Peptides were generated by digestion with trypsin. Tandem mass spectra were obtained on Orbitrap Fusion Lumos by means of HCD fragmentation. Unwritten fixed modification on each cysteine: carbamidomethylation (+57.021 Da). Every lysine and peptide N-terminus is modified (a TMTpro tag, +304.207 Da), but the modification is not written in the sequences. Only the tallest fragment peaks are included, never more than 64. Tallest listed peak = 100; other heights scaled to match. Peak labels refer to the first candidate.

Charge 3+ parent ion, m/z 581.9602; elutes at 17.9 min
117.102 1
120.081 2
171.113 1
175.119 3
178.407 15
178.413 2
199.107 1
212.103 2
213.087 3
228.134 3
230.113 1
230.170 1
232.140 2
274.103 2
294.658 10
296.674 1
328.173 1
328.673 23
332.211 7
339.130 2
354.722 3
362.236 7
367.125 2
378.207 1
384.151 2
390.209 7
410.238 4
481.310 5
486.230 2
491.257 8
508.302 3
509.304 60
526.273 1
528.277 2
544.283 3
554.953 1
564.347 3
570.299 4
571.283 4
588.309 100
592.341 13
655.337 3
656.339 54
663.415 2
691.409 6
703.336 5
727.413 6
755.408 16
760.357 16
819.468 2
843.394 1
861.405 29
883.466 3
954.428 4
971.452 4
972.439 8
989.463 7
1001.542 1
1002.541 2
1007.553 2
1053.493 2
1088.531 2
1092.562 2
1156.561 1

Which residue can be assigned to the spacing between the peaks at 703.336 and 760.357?
Difference 57.021, in line with glycine (G) (residue mass 57.021).

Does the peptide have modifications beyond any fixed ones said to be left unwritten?
Yes, namely oxidation on M3.

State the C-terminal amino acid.
Arginine, R.

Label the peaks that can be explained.
- 120.081: imm F
- 171.113: int. PT-CO
- 175.119: y(1)
- 199.107: int. PT
- 212.103: int. QT-H2O
- 213.087: int. DP
- 228.134: int. VQ
- 230.113: int. QT
- 232.140: y(2)
- 274.103: int. TGD
- 294.658: y(6)^2+
- 362.236: b(1)
- 390.209: y(4)
- 481.310: a(2)
- 486.230: y(10)-H2O^2+
- 491.257: y(5)
- 509.304: b(2)
- 570.299: y(6)-H2O
- 571.283: y(6)-NH3
- 588.309: y(6)
- 592.341: b(3)-CH4SO
- 656.339: b(3)
- 691.409: b(4)-CH4SO
- 703.336: y(7)
- 727.413: a(4)
- 755.408: b(4)
- 760.357: y(8)
- 819.468: b(5)-CH4SO
- 843.394: y(9)-H2O
- 861.405: y(9)
- 883.466: b(5)
- 971.452: y(10)-H2O
- 972.439: y(10)-NH3
- 989.463: y(10)
- 1088.531: y(11)
- 1092.562: b(8)-CH4SO
- 1156.561: b(8)

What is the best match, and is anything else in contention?
GFM(+15.99)VQTGDPTGTGR
Confidence in the match: confident
Could also be: none in contention

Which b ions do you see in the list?
b1, b2, b3, b4, b5 and b8.

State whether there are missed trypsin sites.
No missed sites.

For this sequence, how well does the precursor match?
Since the calculated m/z is 581.9600, the error works out to +0.3 ppm.